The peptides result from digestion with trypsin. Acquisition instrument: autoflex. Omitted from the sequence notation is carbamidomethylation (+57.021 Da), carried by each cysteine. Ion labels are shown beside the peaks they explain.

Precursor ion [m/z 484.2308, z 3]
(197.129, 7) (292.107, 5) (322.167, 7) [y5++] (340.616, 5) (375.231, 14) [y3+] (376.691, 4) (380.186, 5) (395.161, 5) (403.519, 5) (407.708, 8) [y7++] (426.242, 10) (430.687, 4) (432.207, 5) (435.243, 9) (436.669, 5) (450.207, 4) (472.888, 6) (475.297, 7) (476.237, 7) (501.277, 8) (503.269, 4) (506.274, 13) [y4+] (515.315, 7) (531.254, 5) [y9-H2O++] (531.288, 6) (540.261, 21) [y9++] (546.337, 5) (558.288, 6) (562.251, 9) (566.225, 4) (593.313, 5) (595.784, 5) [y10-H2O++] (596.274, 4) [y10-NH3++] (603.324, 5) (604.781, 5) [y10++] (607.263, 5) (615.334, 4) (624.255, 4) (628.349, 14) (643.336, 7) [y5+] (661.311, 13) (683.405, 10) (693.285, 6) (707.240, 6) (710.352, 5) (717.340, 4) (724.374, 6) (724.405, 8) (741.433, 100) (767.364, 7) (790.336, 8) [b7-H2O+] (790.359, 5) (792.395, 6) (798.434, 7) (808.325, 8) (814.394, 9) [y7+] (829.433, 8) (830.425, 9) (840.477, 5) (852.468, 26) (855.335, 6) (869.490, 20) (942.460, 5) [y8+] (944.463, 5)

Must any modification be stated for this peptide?
No, none to report.

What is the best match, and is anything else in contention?
EIEHQGNHMTVR (99%)